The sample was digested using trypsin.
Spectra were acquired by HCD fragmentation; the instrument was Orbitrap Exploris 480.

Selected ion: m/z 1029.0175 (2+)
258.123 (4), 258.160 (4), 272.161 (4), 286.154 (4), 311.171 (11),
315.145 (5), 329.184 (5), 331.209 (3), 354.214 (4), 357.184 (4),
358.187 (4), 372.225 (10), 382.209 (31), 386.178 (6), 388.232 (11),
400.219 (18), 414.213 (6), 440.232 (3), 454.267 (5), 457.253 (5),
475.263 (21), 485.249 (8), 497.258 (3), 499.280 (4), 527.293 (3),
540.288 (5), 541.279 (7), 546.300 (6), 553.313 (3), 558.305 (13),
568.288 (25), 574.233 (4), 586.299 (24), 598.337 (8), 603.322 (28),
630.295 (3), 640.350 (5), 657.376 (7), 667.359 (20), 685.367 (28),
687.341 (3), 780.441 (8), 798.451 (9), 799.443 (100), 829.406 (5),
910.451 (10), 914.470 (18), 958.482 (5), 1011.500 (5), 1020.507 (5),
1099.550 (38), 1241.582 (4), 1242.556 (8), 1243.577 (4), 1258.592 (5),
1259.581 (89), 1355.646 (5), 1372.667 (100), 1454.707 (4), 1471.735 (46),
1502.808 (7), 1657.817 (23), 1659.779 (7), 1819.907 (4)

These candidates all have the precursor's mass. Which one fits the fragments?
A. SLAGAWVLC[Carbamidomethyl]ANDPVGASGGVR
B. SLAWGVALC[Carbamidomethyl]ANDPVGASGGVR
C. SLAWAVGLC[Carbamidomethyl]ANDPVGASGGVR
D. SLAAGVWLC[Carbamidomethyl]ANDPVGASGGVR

Best fit: A
Ion matches (b and y): 24 for A, 18 for B, 18 for C and 22 for D.

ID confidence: very strong
Explained peaks: y3+ +GVR = 331.209, y4+ +G = 388.232, y5+ +S = 475.263, y6+ +A = 546.300, y7+ +G = 603.322, y9+ +PV = 799.443, y10+ +D = 914.470, y12+ +AN = 1099.550, y13+ +C[Carbamidomethyl] = 1259.581, y13++ = 630.295, y14+ +L = 1372.667, y15+ +V = 1471.735, y16+ +W = 1657.817, y16++ = 829.406, b3+ +SLA = 272.161, b4+ +G = 329.184, b5+ +A = 400.219, b6+ +W = 586.299, b7+ +V = 685.367, b8+ +L = 798.451, b9+ +C[Carbamidomethyl] = 958.482, b12+ +AND = 1258.592, b13+ +P = 1355.646, b14+ +V = 1454.707, y5-H2O+ = 457.253, y12-H2O++ = 541.279, y13-NH3+ = 1242.556, b4-H2O+ = 311.171, b5-H2O+ = 382.209, b6-H2O+ = 568.288, b7-H2O+ = 667.359, b8-H2O+ = 780.441, b10-H2O+ = 1011.500, a5+ = 372.225, a6+ = 558.305, a7+ = 657.376, prec-NH3++ = 1020.507, int. AW = 258.123, int. WV-CO = 258.160, int. WV = 286.154, int. GAW = 315.145, int. GAWV = 414.213